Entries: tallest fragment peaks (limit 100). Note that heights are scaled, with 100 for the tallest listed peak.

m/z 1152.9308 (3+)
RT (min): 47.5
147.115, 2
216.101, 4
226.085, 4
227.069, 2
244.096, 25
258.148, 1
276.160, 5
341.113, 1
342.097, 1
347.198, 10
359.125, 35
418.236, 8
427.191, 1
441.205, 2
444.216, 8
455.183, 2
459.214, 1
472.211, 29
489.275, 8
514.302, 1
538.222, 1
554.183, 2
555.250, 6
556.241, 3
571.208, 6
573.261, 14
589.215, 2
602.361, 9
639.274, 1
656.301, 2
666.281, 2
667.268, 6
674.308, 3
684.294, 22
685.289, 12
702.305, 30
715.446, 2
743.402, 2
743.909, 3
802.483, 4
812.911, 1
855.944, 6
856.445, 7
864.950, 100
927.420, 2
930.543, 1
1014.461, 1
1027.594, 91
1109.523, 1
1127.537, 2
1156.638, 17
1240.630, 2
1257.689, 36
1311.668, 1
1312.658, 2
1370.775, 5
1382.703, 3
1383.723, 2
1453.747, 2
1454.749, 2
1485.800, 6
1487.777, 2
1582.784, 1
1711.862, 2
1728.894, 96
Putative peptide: (+42.01)-KASRELWMRVWSRNEDITEPQSILAAAEK (confident, 99%)
Molecular formula: C151H242N44O47S; Explained intensity: 77%; From protein: Glutathione S-transferase kappa 1 (GSTK1, Q9Y2Q3); Measured neutral mass: 3455.771 Da
Ion assignments:
ion	m/z
y1+	147.115
y2+	276.160
y3+	347.198
y4+	418.236
y5+	489.275
y6+	602.361
y7+	715.446
y8+	802.483
y9+	930.543
y10+	1027.594
y10++	514.302
y11+	1156.638
y12+	1257.689
y13+	1370.775
y16+	1728.894
y16++	864.950
b11+	1485.800
b11++	743.402
y2-H2O+	258.148
y16-NH3+	1711.862
y16-H2O++	855.944
internal QS	216.101
internal NE-H2O	226.085
internal NE	244.096
internal NED-H2O	341.113
internal NED	359.125
internal EDIT	459.214
internal NEDI	472.211
b11++ 13C	743.909
y16-H2O++ 13C	856.445

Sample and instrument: Organism(s): Homo sapiens. The spectra were recorded with HCD fragmentation.